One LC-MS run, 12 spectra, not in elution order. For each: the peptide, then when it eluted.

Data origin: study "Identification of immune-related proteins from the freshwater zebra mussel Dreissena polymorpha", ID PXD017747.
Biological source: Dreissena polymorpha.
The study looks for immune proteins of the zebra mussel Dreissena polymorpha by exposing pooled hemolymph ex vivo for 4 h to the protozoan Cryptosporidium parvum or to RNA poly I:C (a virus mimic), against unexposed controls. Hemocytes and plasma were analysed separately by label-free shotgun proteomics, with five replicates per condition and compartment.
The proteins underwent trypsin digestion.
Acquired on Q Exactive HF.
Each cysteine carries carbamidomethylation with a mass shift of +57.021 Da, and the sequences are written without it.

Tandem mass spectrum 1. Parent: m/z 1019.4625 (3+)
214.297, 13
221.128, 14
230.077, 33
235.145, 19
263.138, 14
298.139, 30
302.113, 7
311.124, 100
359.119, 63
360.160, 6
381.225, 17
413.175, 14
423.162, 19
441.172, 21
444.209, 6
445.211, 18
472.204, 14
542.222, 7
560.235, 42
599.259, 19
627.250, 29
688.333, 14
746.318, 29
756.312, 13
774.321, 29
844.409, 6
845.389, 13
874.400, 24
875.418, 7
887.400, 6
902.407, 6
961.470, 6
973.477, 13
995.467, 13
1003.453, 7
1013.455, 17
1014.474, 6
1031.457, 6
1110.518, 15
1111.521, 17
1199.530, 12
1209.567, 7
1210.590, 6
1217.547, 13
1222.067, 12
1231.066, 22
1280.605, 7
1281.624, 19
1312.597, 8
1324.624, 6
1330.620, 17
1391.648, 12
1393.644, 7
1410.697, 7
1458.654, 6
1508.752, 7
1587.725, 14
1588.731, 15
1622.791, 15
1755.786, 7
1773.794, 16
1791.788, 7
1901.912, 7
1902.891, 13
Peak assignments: int(PAE) (298.139); y2 (311.124); a4 (413.175); b4-H2O (423.162); b4 (441.172); int(KEGE) (444.209); int(PAEF) (445.211); int(PAEFD) (560.235); a5 (599.259); b5 (627.250); int(PAEFDW) (746.318); b6-H2O (756.312); b6 (774.321); b14 2+ (887.400); b7 (902.407); y16 2+ (1013.455); b8 (1031.457); b10-H2O (1199.530); b20-H2O 2+ (1222.067); b20 2+ (1231.066); b11-H2O (1312.597); b11 (1330.620); b12 (1458.654); b13 (1587.725); b13 isotope (1588.731); b14-H2O (1755.786); b14 (1773.794); b15 (1901.912)
Proposed peptide: ESSHWFKEGEIQEWKPAEFDWVYE
Confidence: near certain
tR = 79.0 min

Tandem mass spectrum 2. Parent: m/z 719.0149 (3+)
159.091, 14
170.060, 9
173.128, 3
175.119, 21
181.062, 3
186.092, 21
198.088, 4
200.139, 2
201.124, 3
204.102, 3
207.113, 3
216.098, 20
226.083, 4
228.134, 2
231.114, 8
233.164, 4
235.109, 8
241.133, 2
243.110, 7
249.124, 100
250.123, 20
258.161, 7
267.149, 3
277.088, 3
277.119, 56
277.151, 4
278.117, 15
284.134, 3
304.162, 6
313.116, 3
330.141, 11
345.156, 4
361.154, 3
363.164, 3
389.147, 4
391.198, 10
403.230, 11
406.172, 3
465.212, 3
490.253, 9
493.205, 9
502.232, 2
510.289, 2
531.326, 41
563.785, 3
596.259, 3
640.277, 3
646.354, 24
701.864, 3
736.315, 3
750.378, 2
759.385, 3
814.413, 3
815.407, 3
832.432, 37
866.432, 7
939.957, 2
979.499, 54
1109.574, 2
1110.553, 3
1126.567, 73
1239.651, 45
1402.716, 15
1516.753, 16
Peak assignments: immonium W (159.091); y1 (175.119); int(SQ-H2O) (198.088); int(FS-CO) (207.113); int(SQ) (216.098); int(FS) (235.109); int(QN) (243.110); a2 (249.124); b2 (277.119); y2 (304.162); int(SQN) (330.141); int(FSQ-H2O) (345.156); int(FSQ) (363.164); int(NYL) (391.198); y3 (403.230); b3-H2O (406.172); y7 2+ (490.253); b4-H2O (493.205); y4 (531.326); y8 2+ (563.785); y5 (646.354); y10 2+ (701.864); y6-NH3 (815.407); y6 (832.432); y13 2+ (866.432); y14 2+ (939.957); y7 (979.499); y8 (1126.567); y9 (1239.651); y10 (1402.716); y11 (1516.753)
Proposed peptide: FEFSQNYLFFWDKVER
Confidence: near certain
tR = 83.0 min

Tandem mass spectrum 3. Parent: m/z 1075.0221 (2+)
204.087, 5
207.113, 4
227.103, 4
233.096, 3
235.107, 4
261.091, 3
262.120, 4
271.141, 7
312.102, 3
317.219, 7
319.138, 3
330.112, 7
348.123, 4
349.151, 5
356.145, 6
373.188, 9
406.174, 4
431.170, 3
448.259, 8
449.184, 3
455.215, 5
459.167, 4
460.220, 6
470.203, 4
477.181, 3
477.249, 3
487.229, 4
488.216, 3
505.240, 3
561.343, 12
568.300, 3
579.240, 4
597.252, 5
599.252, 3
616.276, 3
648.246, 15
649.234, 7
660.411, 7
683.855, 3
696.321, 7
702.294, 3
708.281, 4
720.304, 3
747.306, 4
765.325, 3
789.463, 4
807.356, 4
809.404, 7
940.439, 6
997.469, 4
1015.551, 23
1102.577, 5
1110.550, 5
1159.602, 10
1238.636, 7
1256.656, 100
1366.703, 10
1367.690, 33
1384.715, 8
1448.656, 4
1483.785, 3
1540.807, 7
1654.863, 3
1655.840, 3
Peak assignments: int(SF-CO) (207.113); int(PE) (227.103); a2 (233.096); int(SF) (235.107); b2 (261.091); int(FN) (262.120); int(NGV) (271.141); y3 (317.219); int(FNG) (319.138); b3-H2O (330.112); b3 (348.123); int(SFN) (349.151); int(PEE) (356.145); int(SFNG) (406.174); y4 (448.259); int(PEEV) (455.215); b4-H2O (477.181); y5 (561.343); int(PEEVL) (568.300); int(PGSPEE) (597.252); b6-H2O (648.246); b6-NH3 (649.234); y6 (660.411); y13-H2O 2+ (683.855); b7 (765.325); y9 (1015.551); y10 (1102.577); y11 (1159.602); y12-H2O (1238.636); y12 (1256.656); y13-H2O (1366.703); y13-NH3 (1367.690); y13 (1384.715); y14 (1483.785); y15 (1540.807); y16 (1654.863)
Proposed peptide: EMSFNGVQPGSPEEVLMGLK
Confidence: near certain
tR = 81.7 min

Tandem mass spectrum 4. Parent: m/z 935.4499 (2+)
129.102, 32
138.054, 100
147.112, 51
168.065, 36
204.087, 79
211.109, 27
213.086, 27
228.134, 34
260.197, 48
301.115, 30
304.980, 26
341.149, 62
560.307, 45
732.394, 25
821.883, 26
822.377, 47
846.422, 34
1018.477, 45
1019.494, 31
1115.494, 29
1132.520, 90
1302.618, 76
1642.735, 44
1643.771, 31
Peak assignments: y1-H2O (129.102); y1 (147.112); b2-NH3 (211.109); int(PD) (213.086); b2 (228.134); y2 (260.197); int(DQG) (301.115); y5 (560.307); y7 (732.394); y16 2+ (821.883); y8 (846.422); y10 (1018.477); y11-NH3 (1115.494); y11 (1132.520); y13 (1302.618)
Proposed peptide: VQPDQGLNGDNTAANDIK
Confidence: near certain
tR = 40.6 min

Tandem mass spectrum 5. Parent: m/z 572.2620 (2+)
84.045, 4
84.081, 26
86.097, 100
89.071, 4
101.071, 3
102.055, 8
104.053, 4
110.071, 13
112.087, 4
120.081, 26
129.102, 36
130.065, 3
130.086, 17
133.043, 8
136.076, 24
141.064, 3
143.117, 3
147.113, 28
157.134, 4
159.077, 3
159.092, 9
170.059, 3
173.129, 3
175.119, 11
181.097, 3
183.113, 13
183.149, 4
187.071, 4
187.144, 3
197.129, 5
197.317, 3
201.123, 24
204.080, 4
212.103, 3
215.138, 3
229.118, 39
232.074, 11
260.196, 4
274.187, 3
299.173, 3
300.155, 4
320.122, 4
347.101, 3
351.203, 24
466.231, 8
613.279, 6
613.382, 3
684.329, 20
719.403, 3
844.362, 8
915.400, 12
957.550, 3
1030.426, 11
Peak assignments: immonium K-NH3 (84.081); immonium L/I (86.097); immonium F (120.081); y1-H2O (129.102); y1-NH3 (130.086); immonium C(cam) (133.043); y1 (147.113); int(DA-CO) (159.077); int(DA) (187.071); a2 (201.123); int(AC-CO) (204.080); b2 (229.118); int(AC) (232.074); b3 (300.155); int(FDG) (320.122); int(DAC) (347.101); y3 (351.203); y4 (466.231); y6 (684.329); y7 (844.362); y8 (915.400); y9 (1030.426)
Proposed peptide: LDACAFDGFK
Confidence: near certain
tR = 63.1 min

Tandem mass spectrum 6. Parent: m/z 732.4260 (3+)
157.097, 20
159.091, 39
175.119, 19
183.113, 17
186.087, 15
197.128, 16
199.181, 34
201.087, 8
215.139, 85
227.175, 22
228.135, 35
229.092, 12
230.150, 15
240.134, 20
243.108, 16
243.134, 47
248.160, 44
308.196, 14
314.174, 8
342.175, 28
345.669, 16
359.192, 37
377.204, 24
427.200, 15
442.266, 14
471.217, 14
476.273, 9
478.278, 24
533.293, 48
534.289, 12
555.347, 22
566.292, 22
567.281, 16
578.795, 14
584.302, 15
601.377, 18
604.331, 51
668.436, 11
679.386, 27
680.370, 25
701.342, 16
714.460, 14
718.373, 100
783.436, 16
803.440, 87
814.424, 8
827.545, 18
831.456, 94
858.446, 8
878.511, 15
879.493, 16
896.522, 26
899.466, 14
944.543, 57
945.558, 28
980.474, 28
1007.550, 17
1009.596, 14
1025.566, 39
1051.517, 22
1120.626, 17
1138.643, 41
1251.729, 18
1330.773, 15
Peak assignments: int(GV) (157.097); int(NA) (186.087); int(LI-CO) (199.181); int(AE) (201.087); a2 (215.139); int(LI) (227.175); int(IN) (228.135); int(NN) (229.092); y2-H2O (230.150); int(NAG) (243.108); b2 (243.134); y2 (248.160); int(AEL) (314.174); int(INN) (342.175); y3-H2O (359.192); y3 (377.204); int(LKAE) (442.266); y4 (476.273); y5 (533.293); b5-H2O (566.292); b5-NH3 (567.281); b5 (584.302); y6 (604.331); b6-H2O (679.386); b6-NH3 (680.370); y7-NH3 (701.342); y7 (718.373); y8-NH3 (814.424); y8 (831.456); b8-H2O (878.511); b8-NH3 (879.493); b8 (896.522); y9 (944.543); b9-H2O (1007.550); b9 (1025.566); b10-H2O (1120.626); b10 (1138.643); b11 (1251.729)
Proposed peptide: ELINNLKAELLLLNAGVETK
Confidence: near certain
tR = 82.7 min

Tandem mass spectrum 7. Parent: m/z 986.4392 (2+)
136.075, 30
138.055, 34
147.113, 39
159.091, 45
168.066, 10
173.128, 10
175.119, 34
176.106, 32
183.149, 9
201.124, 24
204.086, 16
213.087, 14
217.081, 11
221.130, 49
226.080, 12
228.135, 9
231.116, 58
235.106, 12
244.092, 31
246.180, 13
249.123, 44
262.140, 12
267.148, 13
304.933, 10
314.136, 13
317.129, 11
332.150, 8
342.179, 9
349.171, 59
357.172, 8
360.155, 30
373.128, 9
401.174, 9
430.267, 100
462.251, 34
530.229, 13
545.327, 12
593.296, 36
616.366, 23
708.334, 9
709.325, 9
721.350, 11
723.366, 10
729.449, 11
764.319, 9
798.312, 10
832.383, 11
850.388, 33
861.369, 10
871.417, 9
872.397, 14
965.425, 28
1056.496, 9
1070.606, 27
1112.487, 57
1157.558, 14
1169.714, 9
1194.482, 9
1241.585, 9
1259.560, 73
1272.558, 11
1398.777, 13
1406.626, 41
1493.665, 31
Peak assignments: y1 (147.113); int(IS-CO) (173.128); int(IS) (201.124); a2 (221.130); b2-H2O (231.116); int(SF) (235.106); b2 (249.123); y2 (262.140); y3-NH3 (332.150); y3 (349.171); b3-H2O (360.155); y4 (462.251); y5 (593.296); y6 (721.350); y7-H2O (832.383); y7 (850.388); y8 (965.425); y9 (1112.487); y10 (1259.560); y11 (1406.626); y12 (1493.665)
Proposed peptide: FTETSFFFDEQMISDK
Confidence: near certain
tR = 81.4 min

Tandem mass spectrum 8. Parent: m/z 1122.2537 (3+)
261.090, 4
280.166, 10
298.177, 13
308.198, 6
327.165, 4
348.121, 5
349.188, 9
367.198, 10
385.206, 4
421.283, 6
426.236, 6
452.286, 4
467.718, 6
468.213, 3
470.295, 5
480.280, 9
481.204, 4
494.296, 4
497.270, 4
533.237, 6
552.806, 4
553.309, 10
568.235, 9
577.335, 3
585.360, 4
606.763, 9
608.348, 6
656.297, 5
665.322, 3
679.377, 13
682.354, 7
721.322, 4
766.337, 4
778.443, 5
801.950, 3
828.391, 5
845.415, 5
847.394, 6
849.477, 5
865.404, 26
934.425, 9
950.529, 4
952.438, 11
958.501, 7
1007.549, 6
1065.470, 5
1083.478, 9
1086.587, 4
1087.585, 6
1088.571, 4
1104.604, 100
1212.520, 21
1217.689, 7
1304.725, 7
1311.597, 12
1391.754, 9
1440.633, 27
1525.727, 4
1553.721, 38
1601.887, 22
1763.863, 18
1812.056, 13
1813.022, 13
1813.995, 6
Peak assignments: int(ME) (261.090); int(PTV-H2O) (280.166); int(PTV) (298.177); int(PLP) (308.198); int(PGTA) (327.165); int(SME) (348.121); int(SPTV) (385.206); int(LPLP) (421.283); int(PGTAV) (426.236); b9-H2O 2+ (467.718); b4 (481.204); y4 (494.296); int(PGTAVA) (497.270); b10-H2O 2+ (533.237); y11 2+ (552.806); b5 (568.235); b11 2+ (606.763); b12 2+ (656.297); y6 (679.377); b7 (766.337); y7 (778.443); b8-H2O (847.394); y8 (849.477); b8 (865.404); b9-H2O (934.425); y9 (950.529); b9 (952.438); y10 (1007.549); b10-H2O (1065.470); b10 (1083.478); y11-H2O (1086.587); y11-NH3 (1087.585); y11 (1104.604); b11 (1212.520); y12 (1217.689); y13 (1304.725); b12 (1311.597); y14 (1391.754); b13 (1440.633); a14 (1525.727); b14 (1553.721); y16 (1601.887); b16 (1763.863)
Proposed peptide: HLDDSPTVSMEVELPLPLSSLPGTAVANAYIK
Confidence: near certain
tR = 87.3 min

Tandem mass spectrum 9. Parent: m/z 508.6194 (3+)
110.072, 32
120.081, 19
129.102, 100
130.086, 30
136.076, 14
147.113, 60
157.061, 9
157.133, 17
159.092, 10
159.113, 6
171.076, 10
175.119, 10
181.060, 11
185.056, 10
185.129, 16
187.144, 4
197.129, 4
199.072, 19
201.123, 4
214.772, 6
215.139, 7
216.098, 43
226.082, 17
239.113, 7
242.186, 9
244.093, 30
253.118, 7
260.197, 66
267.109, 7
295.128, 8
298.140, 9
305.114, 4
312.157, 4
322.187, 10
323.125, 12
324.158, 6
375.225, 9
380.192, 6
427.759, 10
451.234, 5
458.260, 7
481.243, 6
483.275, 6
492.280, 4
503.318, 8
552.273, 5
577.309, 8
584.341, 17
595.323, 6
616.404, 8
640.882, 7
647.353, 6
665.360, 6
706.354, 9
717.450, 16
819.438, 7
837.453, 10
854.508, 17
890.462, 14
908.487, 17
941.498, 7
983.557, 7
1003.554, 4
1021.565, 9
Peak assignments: immonium H (110.072); y1-H2O (129.102); y1-NH3 (130.086); y1 (147.113); int(LA-CO) (157.133); int(LA) (185.129); int(TL-CO) (187.144); int(TL-H2O) (197.129); int(TL) (215.139); a2 (216.098); b2-H2O (226.082); int(HT) (239.113); y2-H2O (242.186); b2 (244.093); y2 (260.197); int(EH) (267.109); y3 (375.225); int(LEH) (380.192); y7 2+ (427.759); int(TLKD) (458.260); int(LEHT) (481.243); y8-H2O 2+ (483.275); y8 2+ (492.280); y4 (503.318); y10 2+ (584.341); y5 (616.404); y11 2+ (640.882); y6 (717.450); y7 (854.508); y8 (983.557)
Proposed peptide: NELALEHTLKDIK
Confidence: near certain
tR = 47.2 min

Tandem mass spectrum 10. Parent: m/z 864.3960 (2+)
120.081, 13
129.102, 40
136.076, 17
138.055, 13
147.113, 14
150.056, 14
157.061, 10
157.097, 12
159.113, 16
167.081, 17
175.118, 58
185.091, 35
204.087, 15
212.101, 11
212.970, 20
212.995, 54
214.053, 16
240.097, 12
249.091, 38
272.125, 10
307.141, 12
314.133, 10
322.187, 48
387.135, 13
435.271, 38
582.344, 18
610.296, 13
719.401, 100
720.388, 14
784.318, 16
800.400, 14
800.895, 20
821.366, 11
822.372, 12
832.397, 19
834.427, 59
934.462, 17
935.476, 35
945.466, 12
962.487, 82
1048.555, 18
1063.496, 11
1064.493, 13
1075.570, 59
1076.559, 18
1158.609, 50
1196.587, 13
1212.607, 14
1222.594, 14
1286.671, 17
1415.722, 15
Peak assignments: immonium F (120.081); y1 (175.118); b2-CH4SO (185.091); b2 (249.091); b3-CH4SO (314.133); y2 (322.187); y3 (435.271); y4 (582.344); y5 (719.401); precursor-CH4SO 2+ (832.397); y6 (834.427); y7-NH3 (945.466); y7 (962.487); y8 (1075.570); y9-CH4SO (1158.609); y9 (1222.594); y10-CH4SO (1286.671)
Proposed peptide: TM[+15.9949]EQM[+15.9949]IQDHFLFR
Confidence: near certain
tR = 58.7 min

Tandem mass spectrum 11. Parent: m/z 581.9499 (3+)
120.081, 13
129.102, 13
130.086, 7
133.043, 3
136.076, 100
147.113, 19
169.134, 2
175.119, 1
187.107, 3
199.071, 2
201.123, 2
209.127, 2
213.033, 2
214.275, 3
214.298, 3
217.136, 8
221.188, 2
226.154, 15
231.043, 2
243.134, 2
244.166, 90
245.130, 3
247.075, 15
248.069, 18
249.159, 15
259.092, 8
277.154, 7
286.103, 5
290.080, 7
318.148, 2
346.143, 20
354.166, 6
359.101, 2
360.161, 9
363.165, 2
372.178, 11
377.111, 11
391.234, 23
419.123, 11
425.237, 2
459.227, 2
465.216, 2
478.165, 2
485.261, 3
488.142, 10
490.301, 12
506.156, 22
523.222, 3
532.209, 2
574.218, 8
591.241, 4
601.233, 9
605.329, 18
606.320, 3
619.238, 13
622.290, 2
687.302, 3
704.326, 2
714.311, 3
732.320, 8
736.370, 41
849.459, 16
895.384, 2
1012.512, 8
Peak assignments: immonium F (120.081); y1-H2O (129.102); y1-NH3 (130.086); immonium C(cam) (133.043); immonium Y (136.076); y1 (147.113); int(IM-CO) (217.136); y2-H2O (226.154); int(EL) (243.134); y2 (244.166); int(IM) (245.130); int(MD) (247.075); b2 (248.069); int(LY-CO) (249.159); int(EE) (259.092); int(LY) (277.154); int(CE) (290.080); int(MDV) (346.143); int(EEL-H2O) (354.166); b3-H2O (359.101); int(IMD) (360.161); int(EEL) (372.178); b3 (377.111); y3 (391.234); int(CEE) (419.123); int(IMDV) (459.227); int(EELL) (485.261); b4-H2O (488.142); y4 (490.301); b4 (506.156); int(YIMD) (523.222); int(CEEL) (532.209); a5 (591.241); b5-H2O (601.233); y5 (605.329); b5 (619.238); a6 (704.326); b6-H2O (714.311); b6 (732.320); y6 (736.370); y7 (849.459); b7 (895.384); y8 (1012.512)
Proposed peptide: SCEELLYIMDVFPK
Confidence: near certain
tR = 88.4 min

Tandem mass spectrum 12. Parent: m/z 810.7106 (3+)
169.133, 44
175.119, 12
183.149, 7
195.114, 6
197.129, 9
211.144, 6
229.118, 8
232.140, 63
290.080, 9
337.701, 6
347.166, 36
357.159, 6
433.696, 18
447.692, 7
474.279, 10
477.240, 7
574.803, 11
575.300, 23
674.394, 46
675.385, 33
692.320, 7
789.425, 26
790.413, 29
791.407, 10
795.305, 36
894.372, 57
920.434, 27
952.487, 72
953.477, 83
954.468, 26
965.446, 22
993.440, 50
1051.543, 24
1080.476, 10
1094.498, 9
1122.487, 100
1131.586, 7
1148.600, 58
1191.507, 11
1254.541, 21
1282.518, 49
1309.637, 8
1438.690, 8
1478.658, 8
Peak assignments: int(PV-CO) (169.133); y1 (175.119); int(PV) (197.129); int(EV) (229.118); y2 (232.140); int(CE) (290.080); y6 2+ (337.701); int(CPV) (357.159); b7 2+ (447.692); y4 (474.279); y10 2+ (574.803); y6 (674.394); y7 (789.425); b6 (795.305); b7 (894.372); y8 (952.487); a8 (965.446); b8 (993.440); y9 (1051.543); a9 (1094.498); b9 (1122.487); y10-NH3 (1131.586); y10 (1148.600); b10 (1282.518); b12 (1478.658)
Proposed peptide: SDFRCEVVECPVYDSLKNGR
Confidence: near certain
tR = 57.2 min